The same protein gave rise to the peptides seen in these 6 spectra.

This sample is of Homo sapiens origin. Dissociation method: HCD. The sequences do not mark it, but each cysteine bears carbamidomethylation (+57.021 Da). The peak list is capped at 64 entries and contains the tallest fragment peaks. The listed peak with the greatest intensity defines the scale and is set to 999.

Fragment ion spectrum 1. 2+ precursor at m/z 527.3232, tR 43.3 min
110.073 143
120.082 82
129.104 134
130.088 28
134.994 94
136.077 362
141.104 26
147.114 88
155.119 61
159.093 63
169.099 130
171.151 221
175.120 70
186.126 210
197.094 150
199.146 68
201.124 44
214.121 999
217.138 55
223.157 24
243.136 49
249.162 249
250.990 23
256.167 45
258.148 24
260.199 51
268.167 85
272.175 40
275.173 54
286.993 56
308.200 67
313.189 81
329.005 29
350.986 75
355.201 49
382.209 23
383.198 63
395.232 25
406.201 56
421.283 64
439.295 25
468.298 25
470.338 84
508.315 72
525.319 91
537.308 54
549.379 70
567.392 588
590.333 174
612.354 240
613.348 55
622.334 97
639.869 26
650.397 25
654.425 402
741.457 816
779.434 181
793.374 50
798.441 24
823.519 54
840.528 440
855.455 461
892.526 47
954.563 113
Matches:
1. VNVSSPPLLK [0.99]
Peak assignments: 214.121 -> b2; 741.457 -> y7; 567.392 -> y5; 840.528 -> y8; 654.425 -> y6; 186.126 -> a2; 197.094 -> b2-NH3; 129.104 -> y1-H2O; 954.563 -> y9; 147.114 -> y1; 470.338 -> y4; 313.189 -> b3; 308.200 -> int. PPL; 421.283 -> int. PPLL; 383.198 -> b4-NH3; 260.199 -> y2; 130.088 -> y1-NH3; 395.232 -> int. SPPL; 382.209 -> b4-H2O

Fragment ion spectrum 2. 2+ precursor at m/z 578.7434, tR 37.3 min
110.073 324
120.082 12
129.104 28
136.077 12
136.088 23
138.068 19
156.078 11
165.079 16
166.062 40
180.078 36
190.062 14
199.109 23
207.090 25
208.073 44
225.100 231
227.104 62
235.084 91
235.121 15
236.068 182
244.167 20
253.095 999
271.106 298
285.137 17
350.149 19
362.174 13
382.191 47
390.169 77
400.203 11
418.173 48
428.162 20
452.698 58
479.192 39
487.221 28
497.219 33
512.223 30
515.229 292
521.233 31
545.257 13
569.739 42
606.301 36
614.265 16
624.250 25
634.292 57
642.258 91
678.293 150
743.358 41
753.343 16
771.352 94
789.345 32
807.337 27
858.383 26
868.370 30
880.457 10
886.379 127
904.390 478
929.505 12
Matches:
1. DHPEYPFHD [0.99]
Peak assignments: 253.095 -> b2; 904.390 -> y7; 110.073 -> imm. H; 271.106 -> y2; 515.229 -> y4; 225.100 -> a2; 678.293 -> y5; 886.379 -> b7; 771.352 -> int. PEYPFH; 235.084 -> b2-H2O; 642.258 -> b5; 390.169 -> int. PEY; 227.104 -> int. PE; 452.698 -> y7 2+; 634.292 -> int. PEYPF; 418.173 -> y3; 382.191 -> int. PFH; 569.739 -> precursor-H2O 2+; 479.192 -> b4; 497.219 -> y4-H2O; 521.233 -> y8 2+; 868.370 -> b7-H2O; 512.223 -> b8 2+; 487.221 -> int. PEYP; 807.337 -> y6; 858.383 -> a7; 624.250 -> b5-H2O; 199.109 -> int. PE-CO; 350.149 -> b3; 285.137 -> int. FH; 614.265 -> a5; 235.121 -> int. HP; 545.257 -> int. YPFH; 120.082 -> imm. F; 136.077 -> imm. Y

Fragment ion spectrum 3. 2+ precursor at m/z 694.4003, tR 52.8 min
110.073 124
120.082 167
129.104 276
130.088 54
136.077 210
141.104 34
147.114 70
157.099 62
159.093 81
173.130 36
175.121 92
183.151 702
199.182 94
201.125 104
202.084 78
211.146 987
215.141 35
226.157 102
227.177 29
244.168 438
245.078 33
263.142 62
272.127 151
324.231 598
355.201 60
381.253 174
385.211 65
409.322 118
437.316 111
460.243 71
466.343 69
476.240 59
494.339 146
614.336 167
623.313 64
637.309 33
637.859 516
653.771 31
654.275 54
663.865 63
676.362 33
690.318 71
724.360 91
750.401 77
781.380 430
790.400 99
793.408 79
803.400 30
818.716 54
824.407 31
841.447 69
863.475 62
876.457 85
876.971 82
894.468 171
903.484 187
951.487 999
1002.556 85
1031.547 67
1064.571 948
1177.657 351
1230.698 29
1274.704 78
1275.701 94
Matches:
1. IPIIGLGTYSEPK [0.99]
Peak assignments: 951.487 -> y9; 211.146 -> b2; 1064.571 -> y10; 183.151 -> a2; 324.231 -> b3; 637.859 -> y12 2+; 244.168 -> y2; 781.380 -> y7; 1177.657 -> y11; 129.104 -> y1-H2O; 136.077 -> imm. Y; 381.253 -> int. PIIG; 894.468 -> y8; 494.339 -> b5; 409.322 -> a4; 437.316 -> b4; 226.157 -> y2-H2O; 1275.701 -> y12 iso1; 199.182 -> int. II-CO; 724.360 -> y6; 876.457 -> y8-H2O; 1274.704 -> y12; 460.243 -> y4; 147.114 -> y1; 466.343 -> a5; 623.313 -> y5; 355.201 -> y3-H2O; 130.088 -> y1-NH3; 227.177 -> int. II

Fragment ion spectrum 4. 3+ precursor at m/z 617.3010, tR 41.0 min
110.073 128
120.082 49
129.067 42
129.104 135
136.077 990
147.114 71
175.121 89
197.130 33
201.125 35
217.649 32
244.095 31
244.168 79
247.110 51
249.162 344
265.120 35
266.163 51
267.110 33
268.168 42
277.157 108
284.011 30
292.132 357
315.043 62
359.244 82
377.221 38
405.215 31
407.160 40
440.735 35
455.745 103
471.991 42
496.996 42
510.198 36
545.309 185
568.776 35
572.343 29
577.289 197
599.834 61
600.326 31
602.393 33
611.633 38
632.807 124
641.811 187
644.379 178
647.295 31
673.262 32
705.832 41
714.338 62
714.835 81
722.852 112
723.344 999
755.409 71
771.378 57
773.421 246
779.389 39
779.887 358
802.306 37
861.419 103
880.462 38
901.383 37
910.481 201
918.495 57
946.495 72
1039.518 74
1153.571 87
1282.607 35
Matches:
1. GAYIYQ[Deamidated]NEHEVGEAIR [0.99]
Peak assignments: 723.344 -> y12 2+; 136.077 -> imm. Y; 779.887 -> y13 2+; 292.132 -> b3; 249.162 -> int. YI-CO; 773.421 -> y7; 910.481 -> y8; 577.289 -> y10 2+; 641.811 -> y11 2+; 545.309 -> y5; 644.379 -> y6; 110.073 -> imm. H; 632.807 -> y11-H2O 2+; 277.157 -> int. YI; 861.419 -> y14 2+; 455.745 -> y8 2+; 175.121 -> y1; 1153.571 -> y10; 359.244 -> y3; 714.835 -> y12-NH3 2+; 1039.518 -> y9; 755.409 -> y7-H2O; 714.338 -> y12-H2O 2+; 771.378 -> y13-NH3 2+; 129.067 -> b2; 407.160 -> int. YQ[Deamidated]N; 377.221 -> a4; 510.198 -> int. Q[Deamidated]NEH; 1282.607 -> y11; 568.776 -> y10-NH3 2+; 267.110 -> int. EH; 244.095 -> int. Q[Deamidated]N; 405.215 -> b4

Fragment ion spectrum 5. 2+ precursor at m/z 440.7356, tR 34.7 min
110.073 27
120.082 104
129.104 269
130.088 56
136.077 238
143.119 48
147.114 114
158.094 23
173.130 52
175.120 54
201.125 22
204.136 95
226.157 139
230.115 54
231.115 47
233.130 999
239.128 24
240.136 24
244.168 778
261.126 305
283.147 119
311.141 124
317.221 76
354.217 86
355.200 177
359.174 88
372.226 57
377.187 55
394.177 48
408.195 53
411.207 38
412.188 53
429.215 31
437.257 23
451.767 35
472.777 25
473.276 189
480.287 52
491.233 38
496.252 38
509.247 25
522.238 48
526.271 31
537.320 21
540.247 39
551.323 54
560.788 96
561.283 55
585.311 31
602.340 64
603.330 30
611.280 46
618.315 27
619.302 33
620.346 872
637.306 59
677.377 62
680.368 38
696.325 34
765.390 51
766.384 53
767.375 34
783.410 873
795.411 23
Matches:
1. PYFTQPK [0.99]
Peak assignments: 233.130 -> a2; 783.410 -> y6; 620.346 -> y5; 244.168 -> y2; 261.126 -> b2; 129.104 -> y1-H2O; 136.077 -> imm. Y; 473.276 -> y4; 355.200 -> y3-NH3; 226.157 -> y2-H2O; 311.141 -> int. YF; 283.147 -> int. YF-CO; 147.114 -> y1; 120.082 -> imm. F; 359.174 -> int. FTQ-H2O; 354.217 -> y3-H2O; 602.340 -> y5-H2O; 637.306 -> b5; 372.226 -> y3; 130.088 -> y1-NH3; 377.187 -> int. FTQ; 230.115 -> int. TQ; 412.188 -> int. YFT; 408.195 -> b3; 766.384 -> y6-NH3; 394.177 -> int. YFT-H2O; 540.247 -> int. YFTQ; 491.233 -> b4-H2O; 509.247 -> b4

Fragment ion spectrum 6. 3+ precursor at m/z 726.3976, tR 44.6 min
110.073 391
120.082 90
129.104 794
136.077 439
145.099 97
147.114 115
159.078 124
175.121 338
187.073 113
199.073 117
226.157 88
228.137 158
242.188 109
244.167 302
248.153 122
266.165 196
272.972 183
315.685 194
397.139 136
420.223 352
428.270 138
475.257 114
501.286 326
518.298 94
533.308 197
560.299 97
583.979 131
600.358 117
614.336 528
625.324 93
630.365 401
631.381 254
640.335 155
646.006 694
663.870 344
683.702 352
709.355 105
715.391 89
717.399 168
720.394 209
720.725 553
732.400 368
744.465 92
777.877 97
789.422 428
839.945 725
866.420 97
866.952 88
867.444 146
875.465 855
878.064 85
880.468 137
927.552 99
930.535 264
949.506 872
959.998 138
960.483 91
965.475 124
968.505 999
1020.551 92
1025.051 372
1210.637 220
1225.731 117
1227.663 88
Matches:
1. KLWATNHVPEMVRPTLER [0.99]
Peak assignments: 968.505 -> y16 2+; 875.465 -> y15 2+; 839.945 -> y14 2+; 646.006 -> y16 3+; 720.725 -> precursor-NH3 3+; 614.336 -> y10 2+; 789.422 -> y13 2+; 110.073 -> imm. H; 1025.051 -> y17 2+; 732.400 -> y12 2+; 683.702 -> y17 3+; 663.870 -> y11 2+; 175.121 -> y1; 501.286 -> y8 2+; 1210.637 -> y10-NH3; 720.394 -> precursor-H2O 3+; 428.270 -> b3; 959.998 -> y16-NH3 2+; 583.979 -> y15 3+; 600.358 -> b5; 242.188 -> b2; 518.298 -> y4; 866.952 -> y15-NH3 2+; 1227.663 -> y10

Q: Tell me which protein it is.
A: Aldo-keto reductase family 1 member D1 (AKR1D1, P51857).

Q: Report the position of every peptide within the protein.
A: IPIIGLGTYSEPK (18-30), GAYIYQNEHEVGEAIR (54-69), KLWATNHVPEMVRPTLER (87-104), PYFTQPK (198-204), VNVSSPPLLK (231-240), DHPEYPFHD (316-324).

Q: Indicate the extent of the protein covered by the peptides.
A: Covered residues: 73/326 (22%).